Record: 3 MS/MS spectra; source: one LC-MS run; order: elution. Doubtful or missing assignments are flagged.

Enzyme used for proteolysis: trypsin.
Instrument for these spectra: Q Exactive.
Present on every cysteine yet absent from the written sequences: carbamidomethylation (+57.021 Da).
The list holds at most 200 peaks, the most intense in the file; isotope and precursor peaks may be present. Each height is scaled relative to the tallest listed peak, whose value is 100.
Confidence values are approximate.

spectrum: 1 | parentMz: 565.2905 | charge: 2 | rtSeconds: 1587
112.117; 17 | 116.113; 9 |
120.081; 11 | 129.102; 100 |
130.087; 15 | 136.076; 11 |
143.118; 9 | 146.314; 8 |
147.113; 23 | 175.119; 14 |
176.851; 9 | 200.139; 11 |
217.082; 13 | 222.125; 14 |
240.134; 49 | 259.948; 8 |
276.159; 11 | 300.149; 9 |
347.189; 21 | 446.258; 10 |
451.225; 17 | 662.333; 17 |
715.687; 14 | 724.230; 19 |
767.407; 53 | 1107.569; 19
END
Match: (pyro)-QKLDSEVAEK [95%]
Bond coverage: 6 of 9
Peak identities: 129.102 -> y1-H2O; 130.087 -> y1-NH3; 147.113 -> y1; 222.125 -> b2-H2O; 240.134 -> b2; 276.159 -> y2; 347.189 -> y3; 446.258 -> y4; 451.225 -> b4-NH3; 662.333 -> y6

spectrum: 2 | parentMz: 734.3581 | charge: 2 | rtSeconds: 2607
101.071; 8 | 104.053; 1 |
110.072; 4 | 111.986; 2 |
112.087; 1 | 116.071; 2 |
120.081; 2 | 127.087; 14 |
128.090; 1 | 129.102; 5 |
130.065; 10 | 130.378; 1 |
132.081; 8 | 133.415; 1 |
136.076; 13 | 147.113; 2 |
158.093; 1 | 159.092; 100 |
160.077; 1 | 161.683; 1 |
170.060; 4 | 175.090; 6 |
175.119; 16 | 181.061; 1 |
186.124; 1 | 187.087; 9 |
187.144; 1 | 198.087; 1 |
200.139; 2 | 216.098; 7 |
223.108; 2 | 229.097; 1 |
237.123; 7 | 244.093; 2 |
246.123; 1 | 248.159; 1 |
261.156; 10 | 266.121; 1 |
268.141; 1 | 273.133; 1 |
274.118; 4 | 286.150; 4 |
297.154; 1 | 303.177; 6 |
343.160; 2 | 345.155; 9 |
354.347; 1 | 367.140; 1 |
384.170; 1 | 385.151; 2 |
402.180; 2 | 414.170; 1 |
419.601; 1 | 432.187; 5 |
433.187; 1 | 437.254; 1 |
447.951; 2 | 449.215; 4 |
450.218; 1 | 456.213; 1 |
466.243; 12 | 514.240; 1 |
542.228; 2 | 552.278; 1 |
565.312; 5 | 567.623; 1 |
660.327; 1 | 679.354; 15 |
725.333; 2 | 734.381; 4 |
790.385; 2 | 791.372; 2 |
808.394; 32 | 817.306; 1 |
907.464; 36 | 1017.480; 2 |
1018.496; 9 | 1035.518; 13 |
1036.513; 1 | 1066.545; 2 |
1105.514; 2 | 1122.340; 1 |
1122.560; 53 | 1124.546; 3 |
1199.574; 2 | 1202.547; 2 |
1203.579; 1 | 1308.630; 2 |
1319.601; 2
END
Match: unknown
Seems to contain ions of: SAWSQVENVYQR (2+), giving 175.119 -> y1; 303.177 -> y2; 345.155 -> b3; 432.187 -> b4; 466.243 -> y3; 565.312 -> y4; 679.354 -> y5; 808.394 -> y6; 907.464 -> y7; 1035.518 -> y8; 1122.560 -> y9; 1308.630 -> y10

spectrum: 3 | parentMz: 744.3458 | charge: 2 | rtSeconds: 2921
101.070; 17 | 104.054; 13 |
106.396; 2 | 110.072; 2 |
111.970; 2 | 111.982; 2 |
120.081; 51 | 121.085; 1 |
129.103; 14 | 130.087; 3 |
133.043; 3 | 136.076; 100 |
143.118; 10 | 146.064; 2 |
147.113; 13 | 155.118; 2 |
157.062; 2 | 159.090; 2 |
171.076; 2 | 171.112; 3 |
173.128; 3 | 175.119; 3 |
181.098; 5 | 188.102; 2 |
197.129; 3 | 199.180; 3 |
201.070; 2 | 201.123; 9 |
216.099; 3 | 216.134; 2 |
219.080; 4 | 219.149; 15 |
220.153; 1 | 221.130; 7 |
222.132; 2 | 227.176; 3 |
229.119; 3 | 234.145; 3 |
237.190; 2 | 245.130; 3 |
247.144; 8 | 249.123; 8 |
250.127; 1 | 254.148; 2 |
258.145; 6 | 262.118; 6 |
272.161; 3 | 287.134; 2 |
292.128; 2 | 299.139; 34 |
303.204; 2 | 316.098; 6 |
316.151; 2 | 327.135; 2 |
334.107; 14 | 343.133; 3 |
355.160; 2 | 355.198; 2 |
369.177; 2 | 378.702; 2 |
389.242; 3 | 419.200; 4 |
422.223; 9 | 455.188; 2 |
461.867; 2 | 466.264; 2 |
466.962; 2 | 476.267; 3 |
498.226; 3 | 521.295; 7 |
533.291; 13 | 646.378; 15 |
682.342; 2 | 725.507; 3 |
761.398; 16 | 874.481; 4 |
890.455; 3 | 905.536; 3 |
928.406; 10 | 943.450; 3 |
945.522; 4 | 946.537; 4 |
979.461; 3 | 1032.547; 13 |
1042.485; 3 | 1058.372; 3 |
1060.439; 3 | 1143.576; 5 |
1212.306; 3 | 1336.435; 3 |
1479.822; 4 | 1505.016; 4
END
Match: MSDIIMDTDYGVK [85%]; alternatively other [15%]
Bond coverage: 7 of 12
Peak identities: 104.054 -> imm(M); 129.103 -> y1-H2O; 130.087 -> y1-NH3; 136.076 -> imm(Y); 147.113 -> y1; 201.070 -> b2-H2O; 219.080 -> b2; 303.204 -> y3; 316.098 -> b3-H2O; 316.151 -> internal-SDI; 334.107 -> b3; 466.264 -> y4; 682.342 -> y6; 928.406 -> y8
Another precursor seems to contribute: YYQSAIDLGSLEK (2+), giving 327.135 -> b2; 389.242 -> y3; 533.291 -> y5; 646.378 -> y6; 945.522 -> y9